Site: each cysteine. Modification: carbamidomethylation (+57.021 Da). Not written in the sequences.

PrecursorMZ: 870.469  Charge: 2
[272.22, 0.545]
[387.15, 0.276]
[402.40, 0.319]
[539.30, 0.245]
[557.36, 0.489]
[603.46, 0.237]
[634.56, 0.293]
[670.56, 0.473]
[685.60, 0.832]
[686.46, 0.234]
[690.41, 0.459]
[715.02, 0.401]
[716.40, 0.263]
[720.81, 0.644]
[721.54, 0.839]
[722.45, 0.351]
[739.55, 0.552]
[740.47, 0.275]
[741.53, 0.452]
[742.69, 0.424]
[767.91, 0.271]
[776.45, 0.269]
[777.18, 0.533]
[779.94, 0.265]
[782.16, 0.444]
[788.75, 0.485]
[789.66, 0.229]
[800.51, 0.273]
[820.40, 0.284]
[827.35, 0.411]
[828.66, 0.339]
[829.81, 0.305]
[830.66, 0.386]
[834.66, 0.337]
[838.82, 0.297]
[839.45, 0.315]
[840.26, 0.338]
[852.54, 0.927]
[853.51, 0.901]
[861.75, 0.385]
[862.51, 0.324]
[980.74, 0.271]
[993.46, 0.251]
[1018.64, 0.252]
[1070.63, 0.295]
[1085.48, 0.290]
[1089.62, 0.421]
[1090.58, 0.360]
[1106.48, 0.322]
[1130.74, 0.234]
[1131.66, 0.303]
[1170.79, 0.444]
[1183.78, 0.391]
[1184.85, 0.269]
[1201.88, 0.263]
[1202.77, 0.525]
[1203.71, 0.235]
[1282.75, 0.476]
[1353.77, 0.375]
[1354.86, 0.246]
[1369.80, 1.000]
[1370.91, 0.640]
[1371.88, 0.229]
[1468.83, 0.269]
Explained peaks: 387.15 is y3 +DPR, 557.36 is y5 +VA, 670.56 is y6 +I, 741.53 is y7 +A, 1130.74 is y10 +ELF, 1201.88 is y11 +A, 1369.80 is y13 +PA, 685.60 is y13++, 539.30 is b6, 739.55 is b8 +AE, 852.54 is b9 +L, 1070.63 is b11 +FA, 1183.78 is b12 +I, 1282.75 is b13 +V, 1353.77 is b14 +A, 1468.83 is b15 +D, 272.22 is y2 or a3, 861.75 is parent-H2O++, 740.47 is b8 isotope, 1184.85 is b12 isotope, 1354.86 is b14 isotope, 1370.91 is y13 isotope
First choice: EVAAPAAELFAIVADPR (0.99)
Theoretical neutral mass: 1738.9254 Da | Share of listed intensity explained: 39% | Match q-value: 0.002 | Source protein: Uncharacterized protein Rv0088 (Rv0088, P9WM73)

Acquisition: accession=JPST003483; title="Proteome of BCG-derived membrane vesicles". organism=Mycobacterium tuberculosis variant bovis BCG. Sample details: strain: BCG; material: membrane vesicles; extract: SDS-PAGE in-gel tryptic digest. The digest was prepared with trypsin. Run on LTQ Orbitrap Velos Pro. Expect fragment mass errors of up to 0.5 m/z.